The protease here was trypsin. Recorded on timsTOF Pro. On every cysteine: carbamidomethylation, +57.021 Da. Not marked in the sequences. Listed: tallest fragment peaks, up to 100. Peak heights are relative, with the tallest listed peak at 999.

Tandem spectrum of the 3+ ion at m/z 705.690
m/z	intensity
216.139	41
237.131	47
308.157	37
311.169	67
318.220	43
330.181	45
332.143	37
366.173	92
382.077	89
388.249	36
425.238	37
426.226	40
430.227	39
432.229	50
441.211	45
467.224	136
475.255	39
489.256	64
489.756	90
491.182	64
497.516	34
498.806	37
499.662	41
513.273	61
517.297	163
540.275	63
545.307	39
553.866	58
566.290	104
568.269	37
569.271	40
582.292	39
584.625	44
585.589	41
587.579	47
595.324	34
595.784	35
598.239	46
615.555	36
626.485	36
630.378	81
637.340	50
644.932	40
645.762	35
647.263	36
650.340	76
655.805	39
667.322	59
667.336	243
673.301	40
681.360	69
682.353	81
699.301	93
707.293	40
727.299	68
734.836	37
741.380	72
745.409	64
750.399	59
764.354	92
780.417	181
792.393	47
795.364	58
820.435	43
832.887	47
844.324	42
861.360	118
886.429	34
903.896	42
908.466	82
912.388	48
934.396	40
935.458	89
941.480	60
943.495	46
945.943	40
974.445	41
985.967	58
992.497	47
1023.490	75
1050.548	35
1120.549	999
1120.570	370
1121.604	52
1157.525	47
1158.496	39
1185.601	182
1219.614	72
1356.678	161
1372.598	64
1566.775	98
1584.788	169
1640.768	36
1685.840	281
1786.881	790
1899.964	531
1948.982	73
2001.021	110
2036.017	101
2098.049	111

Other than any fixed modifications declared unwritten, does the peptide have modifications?
No, nothing to report.

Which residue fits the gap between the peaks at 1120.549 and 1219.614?
The distance between the peaks is 99.065, which fits the residue mass of valine (V), 99.068.

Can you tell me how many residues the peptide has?
Residue count: 19.

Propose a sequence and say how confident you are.
NTLTTEVHVPDYDIEAGIK
ID confidence: 99%
Other contenders: -

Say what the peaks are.
1120.549 y10, 1786.881 y16, 1899.964 y17, 1685.840 y15, 1584.788 y14, 517.297 y5, 1356.678 y12, 467.224 internal TEVH, 2001.021 y18, 1566.775 y14-H2O, 366.173 internal EVH, 908.466 y8, 630.378 y6, 1023.490 y9, 741.380 b7-H2O, 1219.614 y11, 311.169 b3-H2O, 489.256 b9-H2O++, 745.409 y7, 513.273 b5-H2O, 941.480 y17-H2O++, 992.497 y18-NH3++, 430.227 b4, 332.143 internal TTE, 734.836 b13-NH3++, 388.249 y4, 595.784 b11-NH3++

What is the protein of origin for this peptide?
Apolipoprotein B (apoba, A0A8C7U722, Oncorhynchus mykiss), residues 1023 to 1041 (not unique: other genes encoding it, 3).

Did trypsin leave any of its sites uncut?
Missed cleavages: none.